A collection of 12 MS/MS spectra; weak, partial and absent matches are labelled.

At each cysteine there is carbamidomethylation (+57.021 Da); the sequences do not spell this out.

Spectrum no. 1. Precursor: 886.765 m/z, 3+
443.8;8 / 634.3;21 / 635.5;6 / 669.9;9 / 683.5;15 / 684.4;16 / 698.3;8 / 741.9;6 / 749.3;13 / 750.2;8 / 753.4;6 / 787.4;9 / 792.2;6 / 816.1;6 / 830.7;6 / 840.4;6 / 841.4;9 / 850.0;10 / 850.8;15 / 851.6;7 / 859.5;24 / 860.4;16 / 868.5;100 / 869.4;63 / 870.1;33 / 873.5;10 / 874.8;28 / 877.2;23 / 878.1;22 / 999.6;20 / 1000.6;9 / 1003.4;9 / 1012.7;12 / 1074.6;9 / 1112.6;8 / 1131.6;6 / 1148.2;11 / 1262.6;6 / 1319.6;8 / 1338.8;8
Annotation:
m/z 443.8: y8++
m/z 634.3: y6
m/z 635.5: y6 isotope
m/z 669.9: y12++
m/z 698.3: y13++
m/z 741.9: y14++
m/z 749.3: y7
m/z 750.2: y7 isotope
m/z 753.4: b7
m/z 840.4: b8
m/z 868.5: y8-H2O
m/z 869.4: y8-H2O isotope
m/z 999.6: y9
m/z 1000.6: y9 isotope
m/z 1003.4: b9
m/z 1012.7: b19++
m/z 1074.6: b10
m/z 1148.2: b22++
m/z 1262.6: b12
m/z 1319.6: b13
m/z 1338.8: y12
Interpretation: RSFSGFASYATSGPELLHDSLAMGR via the M+1 peak [very high, 99%]
Modifications: none | Calculated monoisotopic mass: 2656.2704 Da | Bonds covered: 12 of 24 | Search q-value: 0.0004

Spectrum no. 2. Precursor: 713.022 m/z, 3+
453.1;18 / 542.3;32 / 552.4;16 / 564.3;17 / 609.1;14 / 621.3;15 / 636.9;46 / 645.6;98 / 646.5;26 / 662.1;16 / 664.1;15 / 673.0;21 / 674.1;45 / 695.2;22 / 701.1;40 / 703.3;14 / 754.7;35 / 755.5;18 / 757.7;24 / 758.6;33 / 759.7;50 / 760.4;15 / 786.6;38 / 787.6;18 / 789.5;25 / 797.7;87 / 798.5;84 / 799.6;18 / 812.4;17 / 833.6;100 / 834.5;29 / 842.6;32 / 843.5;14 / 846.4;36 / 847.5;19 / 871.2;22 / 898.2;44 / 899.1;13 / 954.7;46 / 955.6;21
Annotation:
m/z 453.1: b4-H2O
m/z 542.3: b5
m/z 552.4: y9++
m/z 609.1: y10++
m/z 636.9: y16+++
m/z 673.0: y11++
m/z 754.7: y12++
m/z 797.7: y13++
m/z 833.6: y14++
m/z 898.2: y15++
m/z 954.7: y16++
Interpretation: EVLEASYQLNQHPSIDHR via the M+1 peak [very high, 99%]
Modifications: none | Calculated monoisotopic mass: 2135.0396 Da | Bonds covered: 8 of 17 | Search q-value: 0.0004

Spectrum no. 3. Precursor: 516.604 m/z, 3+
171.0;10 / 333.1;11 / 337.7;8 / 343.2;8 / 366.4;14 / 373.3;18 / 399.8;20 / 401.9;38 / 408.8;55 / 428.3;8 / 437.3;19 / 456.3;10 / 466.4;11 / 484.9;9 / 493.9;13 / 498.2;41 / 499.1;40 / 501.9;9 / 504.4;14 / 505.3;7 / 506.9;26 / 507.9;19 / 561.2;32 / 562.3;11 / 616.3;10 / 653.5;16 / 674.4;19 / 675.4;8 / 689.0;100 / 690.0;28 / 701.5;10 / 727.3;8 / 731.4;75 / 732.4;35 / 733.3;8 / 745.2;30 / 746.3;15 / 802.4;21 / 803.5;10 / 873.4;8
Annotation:
m/z 171.0: b2
m/z 333.1: y2
m/z 337.7: y5++
m/z 343.2: b4
m/z 366.4: y6++
m/z 373.3: b8++
m/z 399.8: b9-H2O++
m/z 401.9: y7++
m/z 408.8: b9++
m/z 437.3: b10++
m/z 466.4: y8++
m/z 484.9: b11-H2O++
m/z 493.9: b11++
m/z 501.9: y9++
m/z 561.2: y4
m/z 562.3: y4 isotope
m/z 616.3: b7
m/z 653.5: y12++
m/z 674.4: y5
m/z 675.4: y5 isotope
m/z 689.0: y13++
m/z 727.3: b8-H2O
m/z 731.4: y6
m/z 732.4: y6 isotope
m/z 745.2: y14++ or b8
m/z 802.4: y7
m/z 803.5: y7 isotope
m/z 873.4: b10
Interpretation: GIATMAAEAGIDLWK via the M+1 peak [very high, 99%]
Modifications: none | Calculated monoisotopic mass: 1545.7861 Da | Bonds covered: 10 of 14 | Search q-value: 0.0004

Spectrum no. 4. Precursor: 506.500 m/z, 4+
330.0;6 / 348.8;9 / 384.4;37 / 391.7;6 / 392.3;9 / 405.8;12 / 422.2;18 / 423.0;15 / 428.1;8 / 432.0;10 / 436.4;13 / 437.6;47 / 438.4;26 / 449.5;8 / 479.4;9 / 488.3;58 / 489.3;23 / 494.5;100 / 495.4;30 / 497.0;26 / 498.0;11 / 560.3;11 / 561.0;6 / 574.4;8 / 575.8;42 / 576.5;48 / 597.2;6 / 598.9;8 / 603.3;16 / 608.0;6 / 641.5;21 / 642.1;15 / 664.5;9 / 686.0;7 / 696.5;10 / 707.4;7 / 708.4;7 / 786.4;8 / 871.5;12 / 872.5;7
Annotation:
m/z 330.0: y9+++
m/z 384.4: y10+++
m/z 432.0: y4
m/z 436.4: b8++
m/z 437.6: y8++
m/z 488.3: b13+++
m/z 494.5: y9++
m/z 560.3: y5
m/z 574.4: b10++
m/z 575.8: y10++
m/z 603.3: y16+++
m/z 641.5: y17+++
m/z 686.0: y12++
m/z 708.4: b7
m/z 786.4: b14-H2O++
m/z 871.5: b8
m/z 872.5: b8 isotope
Interpretation: VDEHGLGYYLDKAQAGER via the M+2 peak [very high, 99%]
Modifications: none | Calculated monoisotopic mass: 2019.9650 Da | Bonds covered: 9 of 17 | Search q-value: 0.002

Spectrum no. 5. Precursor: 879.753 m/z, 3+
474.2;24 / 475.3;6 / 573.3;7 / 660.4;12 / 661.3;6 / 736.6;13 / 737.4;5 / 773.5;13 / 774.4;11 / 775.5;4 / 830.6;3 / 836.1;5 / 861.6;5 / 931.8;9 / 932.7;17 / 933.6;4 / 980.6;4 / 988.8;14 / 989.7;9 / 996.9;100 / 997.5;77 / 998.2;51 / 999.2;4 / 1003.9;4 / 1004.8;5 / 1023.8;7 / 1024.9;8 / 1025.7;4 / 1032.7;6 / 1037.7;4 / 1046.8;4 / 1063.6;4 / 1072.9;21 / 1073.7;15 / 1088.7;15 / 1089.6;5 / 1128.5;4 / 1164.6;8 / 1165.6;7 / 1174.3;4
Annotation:
m/z 474.2: y4
m/z 475.3: y4 isotope
m/z 573.3: y5
m/z 660.4: y6
m/z 661.3: y6 isotope
m/z 736.6: y14++
m/z 773.5: y7
m/z 830.6: y16++
m/z 861.6: b9
m/z 931.8: y18++ or b19++
m/z 988.8: b20++
m/z 1063.6: b11
m/z 1164.6: b12
m/z 1165.6: b12 isotope
Interpretation: GQPVYSAASDSTPCGGDLVISVPSDR via the M+2 peak [high, 90%]
Modifications: only the fixed ones | Calculated monoisotopic mass: 2634.2232 Da | Bonds covered: 8 of 25 | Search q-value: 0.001

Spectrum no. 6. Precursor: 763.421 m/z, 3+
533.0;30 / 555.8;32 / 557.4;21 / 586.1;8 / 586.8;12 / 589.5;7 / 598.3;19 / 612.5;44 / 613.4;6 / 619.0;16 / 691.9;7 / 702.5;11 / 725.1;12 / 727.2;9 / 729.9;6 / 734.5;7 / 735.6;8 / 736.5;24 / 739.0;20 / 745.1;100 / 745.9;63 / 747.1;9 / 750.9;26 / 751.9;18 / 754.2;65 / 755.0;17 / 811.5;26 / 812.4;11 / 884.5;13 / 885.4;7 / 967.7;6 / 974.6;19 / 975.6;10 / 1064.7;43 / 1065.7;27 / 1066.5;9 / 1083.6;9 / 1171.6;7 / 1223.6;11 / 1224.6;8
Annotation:
m/z 533.0: y10++
m/z 555.8: b9++
m/z 589.5: y11++
m/z 612.5: b10++
m/z 702.5: y13++
m/z 725.1: y19+++
m/z 729.9: b13-H2O++
m/z 739.0: b13++
m/z 811.5: y7
m/z 812.4: y7 isotope
m/z 884.5: b7
m/z 885.4: b7 isotope
m/z 967.7: y9
m/z 1064.7: y10
m/z 1065.7: y10 isotope
m/z 1223.6: b10
m/z 1224.6: b10 isotope
Interpretation: DFNLKEHPEIPGVPNLQVIK via the M+1 peak [high, 90%]
Modifications: none | Calculated monoisotopic mass: 2286.2372 Da | Bonds covered: 6 of 19 | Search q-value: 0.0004

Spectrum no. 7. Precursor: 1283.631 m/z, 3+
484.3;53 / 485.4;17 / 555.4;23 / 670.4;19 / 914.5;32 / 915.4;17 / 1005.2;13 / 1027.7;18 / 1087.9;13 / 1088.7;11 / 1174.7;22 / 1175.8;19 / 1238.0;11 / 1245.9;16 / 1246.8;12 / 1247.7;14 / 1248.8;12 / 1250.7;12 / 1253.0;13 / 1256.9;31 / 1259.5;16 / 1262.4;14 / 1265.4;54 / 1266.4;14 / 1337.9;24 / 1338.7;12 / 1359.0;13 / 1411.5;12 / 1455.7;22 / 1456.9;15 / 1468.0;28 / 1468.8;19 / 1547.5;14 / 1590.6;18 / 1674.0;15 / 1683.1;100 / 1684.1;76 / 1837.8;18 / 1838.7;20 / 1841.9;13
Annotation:
m/z 484.3: y4
m/z 485.4: y4 isotope
m/z 555.4: y5
m/z 670.4: y6
m/z 914.5: b8
m/z 915.4: b8 isotope
m/z 1027.7: y9
m/z 1174.7: y10
m/z 1175.8: y10 isotope
m/z 1337.9: b25++
m/z 1411.5: b26++
m/z 1455.7: b13
m/z 1456.9: b13 isotope
m/z 1468.0: y27++
m/z 1674.0: b31-H2O++
m/z 1683.1: b31++
m/z 1837.8: b34++
m/z 1841.9: b17
Interpretation: IISVEEGWPQCGVGSEISAVMMELAFDELDAPVLR via the M+1 peak [high, 90%]
Modifications: only the fixed ones | Calculated monoisotopic mass: 3846.8518 Da | Bonds covered: 9 of 34 | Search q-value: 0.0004

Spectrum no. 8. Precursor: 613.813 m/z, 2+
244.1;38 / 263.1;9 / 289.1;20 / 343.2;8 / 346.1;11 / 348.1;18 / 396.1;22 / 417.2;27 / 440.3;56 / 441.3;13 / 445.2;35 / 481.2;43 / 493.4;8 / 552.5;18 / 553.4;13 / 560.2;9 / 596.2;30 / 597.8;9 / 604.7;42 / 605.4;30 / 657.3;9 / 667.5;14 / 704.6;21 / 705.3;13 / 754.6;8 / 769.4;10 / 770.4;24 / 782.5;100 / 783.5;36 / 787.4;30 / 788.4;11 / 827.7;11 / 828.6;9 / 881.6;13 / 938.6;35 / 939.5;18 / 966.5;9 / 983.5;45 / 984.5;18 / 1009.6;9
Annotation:
m/z 244.1: y2
m/z 289.1: b3
m/z 343.2: y3
m/z 346.1: b4
m/z 417.2: a5
m/z 440.3: y4
m/z 445.2: b5
m/z 553.4: y5
m/z 560.2: b6
m/z 604.7: precursor-H2O++
m/z 657.3: b7-NH3
m/z 667.5: y6
m/z 769.4: b8-H2O
m/z 770.4: b8-NH3
m/z 782.5: y7
m/z 783.5: y7 isotope
m/z 787.4: b8
m/z 788.4: b8 isotope
m/z 881.6: y8
m/z 938.6: y9
m/z 939.5: y9 isotope
m/z 966.5: b10-NH3
m/z 983.5: b10
m/z 984.5: b10 isotope
m/z 1009.6: y10
Interpretation: CGAGVN(+0.98)NIPVPK [very high, 98%]
Modifications: deamidation on N6 | Calculated monoisotopic mass: 1225.6125 Da | Bonds covered: 9 of 11 | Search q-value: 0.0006

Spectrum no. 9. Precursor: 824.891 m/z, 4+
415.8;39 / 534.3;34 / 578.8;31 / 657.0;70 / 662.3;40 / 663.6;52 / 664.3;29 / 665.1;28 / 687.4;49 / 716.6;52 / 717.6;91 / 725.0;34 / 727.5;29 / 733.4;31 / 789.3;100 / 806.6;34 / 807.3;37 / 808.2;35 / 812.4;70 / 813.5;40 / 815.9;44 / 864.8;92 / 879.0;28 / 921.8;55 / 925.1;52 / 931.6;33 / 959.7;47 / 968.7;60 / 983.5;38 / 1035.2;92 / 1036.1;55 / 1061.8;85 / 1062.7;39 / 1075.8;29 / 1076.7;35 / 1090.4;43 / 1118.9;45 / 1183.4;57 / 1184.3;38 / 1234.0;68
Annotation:
m/z 534.3: y6
m/z 662.3: y8
m/z 687.4: b5
m/z 727.5: b20+++
m/z 733.4: y9
m/z 789.3: b22+++
m/z 925.1: b17++
m/z 931.6: y11
m/z 968.7: b18++
m/z 1061.8: b19++
m/z 1090.4: b20++
m/z 1118.9: b21++
m/z 1183.4: b22++
m/z 1234.0: b23++
Interpretation: NRWDDPTPARPSETPAGSWGGETPAGAGAGTTK via the M+1 peak [high, 90%]
Modifications: none | Calculated monoisotopic mass: 3294.5290 Da | Bonds covered: 11 of 32 | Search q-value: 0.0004

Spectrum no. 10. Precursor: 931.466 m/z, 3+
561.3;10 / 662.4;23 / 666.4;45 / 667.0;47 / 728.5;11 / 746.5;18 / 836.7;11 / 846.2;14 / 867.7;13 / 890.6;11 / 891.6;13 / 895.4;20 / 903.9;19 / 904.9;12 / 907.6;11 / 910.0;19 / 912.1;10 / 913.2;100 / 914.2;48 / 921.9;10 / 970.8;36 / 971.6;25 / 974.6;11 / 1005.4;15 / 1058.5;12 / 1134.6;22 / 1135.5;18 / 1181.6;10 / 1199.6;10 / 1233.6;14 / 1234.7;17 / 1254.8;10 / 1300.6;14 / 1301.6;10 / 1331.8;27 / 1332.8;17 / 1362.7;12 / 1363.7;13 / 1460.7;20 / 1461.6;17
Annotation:
m/z 666.4: y13++
m/z 746.5: y14++
m/z 867.7: y16++
m/z 891.6: y9
m/z 974.6: y18++
m/z 1058.5: b9
m/z 1234.7: y12
m/z 1300.6: b11
m/z 1301.6: b11 isotope
m/z 1331.8: y13
m/z 1332.8: y13 isotope
m/z 1460.7: b12
m/z 1461.6: b12 isotope
Interpretation: KETCEPVTIIECPPM(+15.99)VVVGAVGYVK via the M+1 peak [moderate, 75%]

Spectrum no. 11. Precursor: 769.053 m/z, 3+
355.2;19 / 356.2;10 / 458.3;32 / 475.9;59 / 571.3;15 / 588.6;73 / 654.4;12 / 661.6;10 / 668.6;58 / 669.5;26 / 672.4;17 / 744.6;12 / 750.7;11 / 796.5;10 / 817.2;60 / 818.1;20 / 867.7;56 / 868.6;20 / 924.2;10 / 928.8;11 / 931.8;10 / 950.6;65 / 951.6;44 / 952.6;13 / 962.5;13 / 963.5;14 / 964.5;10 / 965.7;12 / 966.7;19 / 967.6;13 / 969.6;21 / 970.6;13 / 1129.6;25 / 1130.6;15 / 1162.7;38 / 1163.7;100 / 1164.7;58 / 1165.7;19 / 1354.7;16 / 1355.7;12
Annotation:
m/z 458.3: y4
m/z 475.9: y9++
m/z 571.3: b7
m/z 588.6: y11++
m/z 654.4: b8-H2O
m/z 668.6: y12++
m/z 672.4: b8
m/z 796.5: y7
m/z 817.2: y15++
m/z 867.7: y16++
m/z 924.2: b19++
m/z 931.8: y17++
m/z 950.6: y9
m/z 951.6: y9 isotope
m/z 963.5: b20-H2O++
m/z 969.6: b11
m/z 970.6: b11 isotope
m/z 1129.6: b12
m/z 1130.6: b12 isotope
m/z 1354.7: b14
m/z 1355.7: b14 isotope
Interpretation: GTAAAAQTPTVCPQPGPLQPGER via the M+1 peak [high, 90%]
Modifications: only the fixed ones | Calculated monoisotopic mass: 2303.1328 Da | Bonds covered: 8 of 22 | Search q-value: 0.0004

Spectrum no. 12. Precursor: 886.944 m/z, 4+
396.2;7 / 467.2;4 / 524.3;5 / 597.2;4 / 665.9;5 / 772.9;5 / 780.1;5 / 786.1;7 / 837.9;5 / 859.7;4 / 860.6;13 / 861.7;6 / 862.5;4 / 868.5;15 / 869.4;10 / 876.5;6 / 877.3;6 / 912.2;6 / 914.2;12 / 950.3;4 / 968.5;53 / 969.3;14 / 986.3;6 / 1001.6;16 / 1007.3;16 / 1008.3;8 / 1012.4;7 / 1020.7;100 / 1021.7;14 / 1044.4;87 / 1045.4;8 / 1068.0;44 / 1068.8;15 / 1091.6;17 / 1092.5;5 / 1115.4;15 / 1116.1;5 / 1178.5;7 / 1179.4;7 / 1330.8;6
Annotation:
m/z 396.2: b5-H2O
m/z 467.2: b6-H2O
m/z 524.3: b7-H2O
m/z 597.2: y5
m/z 772.9: y14++
m/z 837.9: y25+++
m/z 868.5: y8
m/z 869.4: y8 isotope
m/z 968.5: y28+++
m/z 1001.6: y29+++
m/z 1007.3: y20++
m/z 1068.0: y32+++
m/z 1091.6: y33+++
m/z 1115.4: y34+++
m/z 1178.5: y24++
Interpretation: EAAAAAGVYLDRPSSAPSAAAAPHELSLASLSGDYR via the M+2 peak [high, 90%]
Modifications: none | Calculated monoisotopic mass: 3541.7437 Da | Bonds covered: 11 of 35 | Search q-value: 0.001

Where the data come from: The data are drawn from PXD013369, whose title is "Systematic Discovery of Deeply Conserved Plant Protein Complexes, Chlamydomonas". This one is from Chlamydomonas reinhardtii. Native lysis (liquid N2 grinding, freeze-thaw, NP40 buffer, sonication) or CelLytic PN nuclear extraction; SEC (BioSep-SEC-s4000) or mixed-bed ion exchange (PolyWAX-PolyWAX-PolyCAT); trypsin digestion (SP3 or in solution); C18 desalting; 75 min topspeed CID LC-MS/MS on Orbitrap Fusion or Fusion Lumos. Digestion: trypsin. Low-resolution MS/MS; allow 0.5 m/z on fragment masses.